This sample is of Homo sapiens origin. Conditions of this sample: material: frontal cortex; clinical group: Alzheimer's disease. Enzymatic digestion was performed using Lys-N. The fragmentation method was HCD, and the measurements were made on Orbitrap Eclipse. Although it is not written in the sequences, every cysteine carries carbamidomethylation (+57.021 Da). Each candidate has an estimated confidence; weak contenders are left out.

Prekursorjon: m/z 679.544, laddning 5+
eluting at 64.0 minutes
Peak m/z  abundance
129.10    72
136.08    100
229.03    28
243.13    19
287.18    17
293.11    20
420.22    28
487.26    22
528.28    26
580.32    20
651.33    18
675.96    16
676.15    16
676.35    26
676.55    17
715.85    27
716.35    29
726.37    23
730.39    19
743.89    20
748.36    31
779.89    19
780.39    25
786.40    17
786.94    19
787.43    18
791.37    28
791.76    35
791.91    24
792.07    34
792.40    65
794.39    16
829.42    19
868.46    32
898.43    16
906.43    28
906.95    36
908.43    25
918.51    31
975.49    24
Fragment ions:
829.42: y21³⁺
420.22: b3 +KQY
794.39: b6 +PYN
908.43: b7 +N
791.91: b12²⁺
528.28: b12³⁺
906.43: b15²⁺ +GGD
243.13: y2-H2O
975.49: y17-H2O²⁺
676.15: p-NH3⁵⁺
136.08: immonium Y
676.35: p-NH3⁵⁺+i
676.55: p-NH3⁵⁺+2i
Sequences that fit:
1. KQYPYNNLYLERGGDPSKEPERVVHYEI: toss-up